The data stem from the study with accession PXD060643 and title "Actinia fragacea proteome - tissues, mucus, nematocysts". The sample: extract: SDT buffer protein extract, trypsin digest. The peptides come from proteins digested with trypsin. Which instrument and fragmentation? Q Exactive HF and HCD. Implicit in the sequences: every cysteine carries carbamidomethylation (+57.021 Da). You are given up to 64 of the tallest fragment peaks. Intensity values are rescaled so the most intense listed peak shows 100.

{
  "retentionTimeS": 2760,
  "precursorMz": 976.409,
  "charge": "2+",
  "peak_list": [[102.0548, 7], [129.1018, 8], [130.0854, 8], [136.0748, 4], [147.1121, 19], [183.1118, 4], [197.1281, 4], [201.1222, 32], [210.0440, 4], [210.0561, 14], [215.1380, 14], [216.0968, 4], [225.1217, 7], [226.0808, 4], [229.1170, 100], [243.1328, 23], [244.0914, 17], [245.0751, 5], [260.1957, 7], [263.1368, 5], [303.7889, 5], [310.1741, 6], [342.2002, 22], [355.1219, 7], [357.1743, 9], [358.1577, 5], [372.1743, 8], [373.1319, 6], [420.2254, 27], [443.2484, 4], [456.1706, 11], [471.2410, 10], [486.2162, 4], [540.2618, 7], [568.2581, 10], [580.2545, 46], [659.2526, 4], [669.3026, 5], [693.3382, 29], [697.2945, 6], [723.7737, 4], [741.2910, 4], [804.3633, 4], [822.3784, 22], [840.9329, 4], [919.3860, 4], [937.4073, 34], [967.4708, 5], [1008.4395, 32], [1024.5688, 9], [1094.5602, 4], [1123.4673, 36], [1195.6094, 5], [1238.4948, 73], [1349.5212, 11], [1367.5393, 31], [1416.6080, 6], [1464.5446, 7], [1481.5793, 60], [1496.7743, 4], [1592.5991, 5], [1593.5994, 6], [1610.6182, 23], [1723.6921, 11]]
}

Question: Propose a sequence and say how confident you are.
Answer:
  VELENEDDADELCCIK, 0.99

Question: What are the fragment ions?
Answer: 102.0548 E immonium; 129.1018 y1-H2O; 130.0854 y1-NH3; 147.1121 y1; 201.1222 a2; 215.1380 int. EL-CO; 216.0968 int. EN-CO; 225.1217 int. EL-H2O; 226.0808 int. EN-H2O; 229.1170 b2; 243.1328 int. EL; 244.0914 int. EN; 245.0751 int. ED; 260.1957 y2; 342.2002 b3; 355.1219 int. ENE-H2O; 357.1743 int. LEN; 358.1577 int. DEL; 372.1743 int. ELE; 373.1319 int. ENE; 420.2254 y3; 443.2484 a4; 471.2410 b4; 486.2162 int. ELEN; 568.2581 b5-NH3; 580.2545 y4; 693.3382 y5; 697.2945 b6-NH3; 741.2910 y12 2+; 804.3633 y6-H2O; 822.3784 y6; 919.3860 y7-H2O; 937.4073 y7; 1008.4395 y8; 1123.4673 y9; 1238.4948 y10; 1349.5212 y11-H2O; 1367.5393 y11; 1464.5446 y12-NH3; 1481.5793 y12; 1592.5991 y13-H2O; 1593.5994 y13-NH3; 1610.6182 y13; 1723.6921 y14

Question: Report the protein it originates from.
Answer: Glycine-rich RNA-binding protein 10-like (LOC116292892, A0A6P8HU01, Actinia tenebrosa), residues 154 to 169.

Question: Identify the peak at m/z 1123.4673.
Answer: Ion: y9. m/z: 1123.4673. Corresponds to the last 9 residues (DADELCCIK), charge 1+.